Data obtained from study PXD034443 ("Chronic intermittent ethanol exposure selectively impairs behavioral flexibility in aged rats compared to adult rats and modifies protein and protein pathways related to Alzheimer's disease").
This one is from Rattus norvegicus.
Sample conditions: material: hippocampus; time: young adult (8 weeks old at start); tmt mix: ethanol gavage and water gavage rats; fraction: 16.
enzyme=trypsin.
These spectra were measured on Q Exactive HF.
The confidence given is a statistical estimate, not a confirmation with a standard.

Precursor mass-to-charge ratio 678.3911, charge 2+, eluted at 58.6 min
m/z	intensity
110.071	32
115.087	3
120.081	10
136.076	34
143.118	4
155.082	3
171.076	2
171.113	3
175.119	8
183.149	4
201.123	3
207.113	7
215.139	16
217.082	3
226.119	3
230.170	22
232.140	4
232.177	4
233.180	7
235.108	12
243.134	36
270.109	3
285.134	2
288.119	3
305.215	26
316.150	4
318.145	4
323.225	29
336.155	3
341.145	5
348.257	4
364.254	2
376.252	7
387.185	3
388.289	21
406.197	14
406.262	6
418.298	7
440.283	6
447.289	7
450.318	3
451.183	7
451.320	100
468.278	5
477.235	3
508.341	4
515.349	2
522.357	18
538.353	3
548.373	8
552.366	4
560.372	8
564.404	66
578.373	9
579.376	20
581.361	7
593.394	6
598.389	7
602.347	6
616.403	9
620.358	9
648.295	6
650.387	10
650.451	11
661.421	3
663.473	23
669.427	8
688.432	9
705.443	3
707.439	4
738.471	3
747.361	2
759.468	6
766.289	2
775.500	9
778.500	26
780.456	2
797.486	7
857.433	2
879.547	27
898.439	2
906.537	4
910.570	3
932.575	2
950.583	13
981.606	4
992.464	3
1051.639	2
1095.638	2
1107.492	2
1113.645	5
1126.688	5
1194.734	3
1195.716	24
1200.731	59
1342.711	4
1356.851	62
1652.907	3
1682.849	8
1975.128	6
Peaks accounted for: 136.076: imm(Y) | 215.139: a2 | 243.134: b2 | 270.109: int ATD-H2O | 288.119: int ATD | 305.215: tag ion | 316.150: int TDV | 318.145: int YAT-H2O | 336.155: int YAT | 387.185: int ATDV | 406.197: b3 | 451.183: int YATD | 451.320: y1 | 477.235: b4 | 564.404: y2 | 663.473: y3 | 778.500: y4 | 879.547: y5 | 932.575: y6-H2O | 950.583: y6 | 1095.638: y7-H2O | 1113.645: y7
Possible identities:
* LEYATDVLK(tmtpro): 99%
Theoretical neutral mass: 1354.7669 Da; Precursor error: +0.6 ppm; Matched intensity: 40%; Backbone bonds with an ion: 7 of 8; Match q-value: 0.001; Neutral mass: 1354.768 Da; Order taken from the database: L1-E2